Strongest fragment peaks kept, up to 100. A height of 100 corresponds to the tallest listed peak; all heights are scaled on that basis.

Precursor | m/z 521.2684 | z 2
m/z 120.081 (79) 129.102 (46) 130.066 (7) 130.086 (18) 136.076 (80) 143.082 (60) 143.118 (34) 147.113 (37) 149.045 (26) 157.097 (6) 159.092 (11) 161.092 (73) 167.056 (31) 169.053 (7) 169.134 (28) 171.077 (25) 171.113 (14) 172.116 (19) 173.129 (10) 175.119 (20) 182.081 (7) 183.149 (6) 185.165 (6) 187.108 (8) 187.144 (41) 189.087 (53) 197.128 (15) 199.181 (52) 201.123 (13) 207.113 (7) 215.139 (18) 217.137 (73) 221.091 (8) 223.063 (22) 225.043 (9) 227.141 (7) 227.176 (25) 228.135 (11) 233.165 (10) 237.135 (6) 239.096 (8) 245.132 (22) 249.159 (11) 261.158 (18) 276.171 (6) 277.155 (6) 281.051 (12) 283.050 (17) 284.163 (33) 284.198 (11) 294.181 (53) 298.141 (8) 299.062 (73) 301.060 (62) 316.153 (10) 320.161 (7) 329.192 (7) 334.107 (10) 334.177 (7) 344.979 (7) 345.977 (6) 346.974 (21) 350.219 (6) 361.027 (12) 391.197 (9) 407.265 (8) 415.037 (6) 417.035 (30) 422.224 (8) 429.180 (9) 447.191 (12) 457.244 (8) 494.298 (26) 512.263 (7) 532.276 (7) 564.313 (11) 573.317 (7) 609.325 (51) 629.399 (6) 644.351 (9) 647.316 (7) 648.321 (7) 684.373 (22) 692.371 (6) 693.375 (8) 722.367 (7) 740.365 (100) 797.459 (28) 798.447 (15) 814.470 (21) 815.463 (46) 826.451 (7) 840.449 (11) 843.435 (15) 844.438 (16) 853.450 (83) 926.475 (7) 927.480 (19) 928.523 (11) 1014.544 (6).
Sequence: STLMDSLFK
Match confidence: 0.99
Not ruled out: none
Elemental formula: C46H76N10O15S
Theoretical neutral mass: 1040.5212 Da
Mass error: +1.0 ppm
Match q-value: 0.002
Peak assignments:
120.081 → immonium F
129.102 → y1-H2O
130.086 → y1-NH3
147.113 → y1
161.092 → a2
171.077 → b2-H2O
189.087 → b2
276.171 → y2-H2O
277.155 → y2-NH3
284.163 → b3-H2O
294.181 → y2
298.141 → int DSL-H2O
316.153 → int DSL
334.107 → int MDS
407.265 → y3
447.191 → int LMDS
494.298 → y4
512.263 → parent-H2O²⁺
609.325 → y5
740.365 → y6
853.450 → y7

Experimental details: Sample details: organism: Turritopsis sp; material: cyst; treatment: mechanical injury. Protease for the digest: trypsin. The spectra come from LTQ Orbitrap, and fragmentation was by HCD.